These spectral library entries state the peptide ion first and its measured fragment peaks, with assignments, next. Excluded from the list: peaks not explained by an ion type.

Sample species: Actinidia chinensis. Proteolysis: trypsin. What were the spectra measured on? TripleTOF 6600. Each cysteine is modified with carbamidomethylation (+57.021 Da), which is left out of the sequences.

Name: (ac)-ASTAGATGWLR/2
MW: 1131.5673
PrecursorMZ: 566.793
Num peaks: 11
284.1265 189 b3-H2O+
355.1629 175 b4-H2O+
373.1745 67 b4+
430.1950 175 b5+
531.2979 81 y4+
602.2747 40 b7+
632.3603 135 y5+
703.3839 108 y6+
742.3989 108 y7-H2O+
760.4059 999 y7+
831.4496 432 y8+
Probability correct: 0.99

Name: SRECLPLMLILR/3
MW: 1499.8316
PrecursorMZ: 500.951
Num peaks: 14
288.2012 285 y2+
323.6575 143 b5++
372.1812 714 b6++
401.2869 238 y3+
428.2831 333 y7++
514.3693 571 y4+
533.2163 428 b4+
618.3044 190 a5+
645.4183 999 y5+
646.2935 907 b5+
758.4973 333 y6+
855.5540 714 y7+
856.4271 476 b7+
987.4650 286 b8+
Probability correct: 0.99